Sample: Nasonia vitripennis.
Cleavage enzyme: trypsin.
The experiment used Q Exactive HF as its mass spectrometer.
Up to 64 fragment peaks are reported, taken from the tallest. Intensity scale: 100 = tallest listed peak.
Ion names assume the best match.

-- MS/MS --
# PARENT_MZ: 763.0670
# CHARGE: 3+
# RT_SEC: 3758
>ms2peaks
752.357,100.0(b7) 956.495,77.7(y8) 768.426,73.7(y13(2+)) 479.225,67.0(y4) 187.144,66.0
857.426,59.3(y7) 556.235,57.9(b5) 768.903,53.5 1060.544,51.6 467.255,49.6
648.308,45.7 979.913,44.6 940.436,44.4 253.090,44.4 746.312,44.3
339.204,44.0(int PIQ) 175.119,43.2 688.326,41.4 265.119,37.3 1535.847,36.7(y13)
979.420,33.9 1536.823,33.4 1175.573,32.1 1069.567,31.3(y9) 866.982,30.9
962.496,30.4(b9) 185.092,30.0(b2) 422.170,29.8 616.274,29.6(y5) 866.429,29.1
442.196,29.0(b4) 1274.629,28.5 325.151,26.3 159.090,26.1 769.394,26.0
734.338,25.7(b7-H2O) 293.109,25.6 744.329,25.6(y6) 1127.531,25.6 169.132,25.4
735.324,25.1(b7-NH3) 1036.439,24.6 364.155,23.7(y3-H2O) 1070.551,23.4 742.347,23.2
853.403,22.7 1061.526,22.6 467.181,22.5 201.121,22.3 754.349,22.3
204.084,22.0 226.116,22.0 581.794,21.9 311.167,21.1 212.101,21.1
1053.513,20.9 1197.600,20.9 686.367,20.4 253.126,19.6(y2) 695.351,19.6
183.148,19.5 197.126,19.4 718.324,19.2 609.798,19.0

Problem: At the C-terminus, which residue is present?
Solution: Proline, i.e. P.

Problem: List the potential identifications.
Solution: SPQENPVPIQQLVIQHPEHP (high)

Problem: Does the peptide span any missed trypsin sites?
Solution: No missed cleavages.